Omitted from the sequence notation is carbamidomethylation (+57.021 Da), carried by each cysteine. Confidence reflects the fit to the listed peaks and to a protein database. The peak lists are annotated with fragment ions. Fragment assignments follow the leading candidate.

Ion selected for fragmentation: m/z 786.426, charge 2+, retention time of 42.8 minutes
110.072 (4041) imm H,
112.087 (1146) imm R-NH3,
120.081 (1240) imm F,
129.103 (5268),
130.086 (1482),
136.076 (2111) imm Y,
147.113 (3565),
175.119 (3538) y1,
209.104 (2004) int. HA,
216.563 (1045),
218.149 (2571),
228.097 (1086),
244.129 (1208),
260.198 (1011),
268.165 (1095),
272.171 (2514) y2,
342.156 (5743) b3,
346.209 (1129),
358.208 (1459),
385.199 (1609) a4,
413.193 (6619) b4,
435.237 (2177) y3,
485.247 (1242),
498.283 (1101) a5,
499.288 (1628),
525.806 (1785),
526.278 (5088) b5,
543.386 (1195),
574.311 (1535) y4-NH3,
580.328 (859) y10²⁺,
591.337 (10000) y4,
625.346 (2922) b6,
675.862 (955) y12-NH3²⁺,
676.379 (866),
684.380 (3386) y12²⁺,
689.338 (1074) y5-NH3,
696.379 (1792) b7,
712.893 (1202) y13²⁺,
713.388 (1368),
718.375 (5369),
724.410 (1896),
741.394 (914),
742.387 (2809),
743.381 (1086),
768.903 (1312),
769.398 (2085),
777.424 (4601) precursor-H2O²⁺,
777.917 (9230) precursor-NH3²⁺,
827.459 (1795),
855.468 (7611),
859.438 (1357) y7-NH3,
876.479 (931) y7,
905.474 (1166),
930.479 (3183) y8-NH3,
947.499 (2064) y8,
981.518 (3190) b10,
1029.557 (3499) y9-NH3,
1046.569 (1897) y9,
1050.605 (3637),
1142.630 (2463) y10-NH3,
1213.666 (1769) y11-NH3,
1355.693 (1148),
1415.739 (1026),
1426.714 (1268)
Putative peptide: FGHAIVAGIDRYPR (secure)
Theoretical neutral mass: 1570.8368 Da
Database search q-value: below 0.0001
Taxon: Ectocarpus siliculosus
Order not fixed by the main ion series: G8-D10

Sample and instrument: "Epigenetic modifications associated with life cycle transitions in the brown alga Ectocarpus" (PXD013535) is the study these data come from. Taxonomy: Ectocarpus siliculosus. Recorded for this sample: strain: Ec32; material: histones from isolated nuclei; extract: acid-extracted histones, SDS-PAGE gel band, protease digest. Proteolysis: trypsin. Recorded with HCD fragmentation (instrument: Q Exactive HF-X).